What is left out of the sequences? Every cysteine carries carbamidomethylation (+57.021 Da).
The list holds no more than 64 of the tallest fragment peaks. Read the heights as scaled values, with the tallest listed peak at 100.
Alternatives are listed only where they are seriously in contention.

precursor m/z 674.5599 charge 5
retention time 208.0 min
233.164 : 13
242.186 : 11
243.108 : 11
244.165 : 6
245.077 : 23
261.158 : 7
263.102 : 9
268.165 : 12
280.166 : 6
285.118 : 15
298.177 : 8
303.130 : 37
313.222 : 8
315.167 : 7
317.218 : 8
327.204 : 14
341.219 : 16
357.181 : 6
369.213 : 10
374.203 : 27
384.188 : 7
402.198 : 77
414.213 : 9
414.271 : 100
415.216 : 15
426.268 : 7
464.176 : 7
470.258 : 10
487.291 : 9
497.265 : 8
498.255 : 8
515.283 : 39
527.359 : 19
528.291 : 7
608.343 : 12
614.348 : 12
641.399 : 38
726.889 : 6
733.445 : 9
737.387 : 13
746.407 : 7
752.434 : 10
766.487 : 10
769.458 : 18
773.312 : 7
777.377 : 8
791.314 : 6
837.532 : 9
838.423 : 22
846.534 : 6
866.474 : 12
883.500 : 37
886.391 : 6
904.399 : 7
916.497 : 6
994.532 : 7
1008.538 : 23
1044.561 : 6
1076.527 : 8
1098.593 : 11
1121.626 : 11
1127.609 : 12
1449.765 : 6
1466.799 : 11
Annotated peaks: y3 +VAK (317.218), y4 +P (414.271), y5 +L (527.359), y6 +N (641.399), y7 +Q (769.458), y8 +N (883.500), y10 +SQ (1098.593), y14 (1466.799), b3 +STN (303.130), b4 +V (402.198), b5 +I (515.283), b6 +V (614.348), y7-NH3 (752.434), y8-NH3 (866.474), y9-NH3 (994.532), y14-NH3 (1449.765), b3-H2O (285.118), b4-H2O (384.188), b5-NH3 (498.255), a4 (374.203), a5 (487.291), LK internal (242.186), QN internal (243.108), DE internal (245.077), FD internal (263.102), PVA internal (268.165), PTV-H2O internal (280.166), PTV internal (298.177), TNV internal (315.167), NVI internal (327.204), LGGL internal (341.219), PTVA internal (369.213), NVIV internal (426.268)
First choice: STNVIVDSGGFDELGGLLKPTVASQNQNLPVAK
Match probability: 90%
Could also be: n/a
Modifications: none | Theoretical neutral mass: 3367.7623 Da | Precursor error: +0.2 ppm | Backbone bonds with an ion: 12 of 32 | From protein: Phosphatidylinositol-binding clathrin assembly protein (PICALM, Q13492)

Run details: The material is from Homo sapiens. Sample details: material: cell line; strain: OVCAR5. Digestion was done with trypsin. Peptides were fragmented with HCD.